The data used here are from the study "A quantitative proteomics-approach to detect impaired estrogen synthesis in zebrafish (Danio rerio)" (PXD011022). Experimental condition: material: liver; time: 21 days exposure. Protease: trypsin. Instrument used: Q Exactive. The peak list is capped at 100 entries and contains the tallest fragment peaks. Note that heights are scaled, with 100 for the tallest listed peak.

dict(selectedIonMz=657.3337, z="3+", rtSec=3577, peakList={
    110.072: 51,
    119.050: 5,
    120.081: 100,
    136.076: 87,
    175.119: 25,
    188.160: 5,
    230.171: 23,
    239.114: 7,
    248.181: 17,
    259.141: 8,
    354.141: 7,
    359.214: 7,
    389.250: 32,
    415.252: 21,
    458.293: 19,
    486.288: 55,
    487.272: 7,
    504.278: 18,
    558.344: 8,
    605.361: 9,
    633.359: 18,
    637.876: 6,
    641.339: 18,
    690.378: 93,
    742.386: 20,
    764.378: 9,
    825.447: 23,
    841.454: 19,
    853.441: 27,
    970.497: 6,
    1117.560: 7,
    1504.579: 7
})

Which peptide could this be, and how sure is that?
(+229.16)-GAGAFGYFEVTHDITR, 99%

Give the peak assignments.
175.119 (y1+), 389.250 (y3+), 504.278 (y4+), 641.339 (y5+), 742.386 (y6+), 841.454 (y7+), 970.497 (y8+), 1117.560 (y9+), 415.252 (b3+), 486.288 (b4+), 633.359 (b5+), 690.378 (b6+), 853.441 (b7+), 259.141 (y2-NH3+), 458.293 (a4+), 605.361 (a5+), 825.447 (a7+), 239.114 (internal TH), 354.141 (internal THD), 110.072 (immonium H), 120.081 (immonium F), 136.076 (immonium Y), 230.171 (cleaved tag)